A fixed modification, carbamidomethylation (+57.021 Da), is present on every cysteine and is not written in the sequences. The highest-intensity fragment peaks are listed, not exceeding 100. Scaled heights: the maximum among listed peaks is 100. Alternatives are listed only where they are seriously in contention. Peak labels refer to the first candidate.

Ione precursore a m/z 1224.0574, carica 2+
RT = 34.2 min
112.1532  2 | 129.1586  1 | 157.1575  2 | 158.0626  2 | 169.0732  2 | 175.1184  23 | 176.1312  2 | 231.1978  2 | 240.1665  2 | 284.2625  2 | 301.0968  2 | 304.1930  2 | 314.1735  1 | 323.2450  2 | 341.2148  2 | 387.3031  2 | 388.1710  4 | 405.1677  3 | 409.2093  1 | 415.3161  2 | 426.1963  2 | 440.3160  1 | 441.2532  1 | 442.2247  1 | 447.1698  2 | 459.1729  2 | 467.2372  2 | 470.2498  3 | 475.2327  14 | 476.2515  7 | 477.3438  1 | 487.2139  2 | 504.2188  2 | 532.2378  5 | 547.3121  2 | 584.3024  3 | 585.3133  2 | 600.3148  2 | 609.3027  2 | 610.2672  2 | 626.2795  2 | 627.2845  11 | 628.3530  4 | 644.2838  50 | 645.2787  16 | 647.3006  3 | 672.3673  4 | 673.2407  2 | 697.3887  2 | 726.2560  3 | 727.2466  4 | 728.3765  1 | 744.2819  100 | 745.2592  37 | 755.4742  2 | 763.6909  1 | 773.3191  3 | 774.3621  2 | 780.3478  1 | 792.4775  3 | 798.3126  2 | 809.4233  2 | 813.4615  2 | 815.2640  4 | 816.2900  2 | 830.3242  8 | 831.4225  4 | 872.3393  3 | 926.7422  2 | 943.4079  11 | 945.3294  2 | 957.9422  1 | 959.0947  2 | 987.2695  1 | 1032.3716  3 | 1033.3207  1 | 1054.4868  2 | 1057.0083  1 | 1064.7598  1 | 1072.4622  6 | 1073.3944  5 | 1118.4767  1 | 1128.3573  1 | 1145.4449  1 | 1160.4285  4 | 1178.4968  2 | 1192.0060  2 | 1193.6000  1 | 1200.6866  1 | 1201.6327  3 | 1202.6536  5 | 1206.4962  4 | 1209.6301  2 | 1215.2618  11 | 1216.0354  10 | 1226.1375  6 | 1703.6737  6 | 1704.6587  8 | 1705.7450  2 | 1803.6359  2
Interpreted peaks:
175.1184 → y(1) +R
476.2515 → y(4) +ATE
475.2327 → b(5)
532.2378 → b(6) +G
1072.4622 → b(22)²⁺
Assignment: GSSSRGPDAGCLTEELGEPAATER, 60%

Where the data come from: Recorded for this sample: run type: standard. Fragmentation used: HCD. The sample consists of synthetic peptides.